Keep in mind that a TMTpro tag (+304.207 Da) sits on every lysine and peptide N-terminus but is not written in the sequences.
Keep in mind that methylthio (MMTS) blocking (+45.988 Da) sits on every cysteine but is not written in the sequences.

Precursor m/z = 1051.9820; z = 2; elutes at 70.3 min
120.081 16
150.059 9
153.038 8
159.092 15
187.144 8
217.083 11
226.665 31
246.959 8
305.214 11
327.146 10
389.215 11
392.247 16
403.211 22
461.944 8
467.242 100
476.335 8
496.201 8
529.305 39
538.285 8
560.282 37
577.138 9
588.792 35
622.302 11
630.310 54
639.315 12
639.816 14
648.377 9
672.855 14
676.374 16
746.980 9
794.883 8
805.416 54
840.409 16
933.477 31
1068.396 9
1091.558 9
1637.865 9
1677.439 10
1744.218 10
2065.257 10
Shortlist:
1. SHFEQWGTLTDCVVM [99%]
PTMs: only the fixed ones
Molecular formula: C86[13C]7H140N20[15N]2O27S3
Calculated monoisotopic mass: 2101.9596 Da
Intensity explained: 48%
Cleavages seen: 8 of 14
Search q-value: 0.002
Residues the ladder does not order: W6-G7, L9-V14
Peak assignments: 150.059 y1 +M, 392.247 b1 +S, 529.305 b2 +H, 676.374 b3 +F, 805.416 b4 +E, 933.477 b5 +Q, 588.792 b7++ +WG, 639.315 b8++ +T, 630.310 b8-H2O++, 794.883 b11-H2O++, 648.377 a3, 217.083 internal TD, 120.081 imm. F, 159.092 imm. W, 305.214 intact tag, 639.816 b8++ isotope

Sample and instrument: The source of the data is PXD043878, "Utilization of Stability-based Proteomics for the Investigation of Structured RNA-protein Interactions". This one is from Homo sapiens. The sample: strain: LNCaP; material: nuclear lysate. The proteins underwent trypsin digestion. Instrument and fragmentation method: Orbitrap Exploris 480, HCD.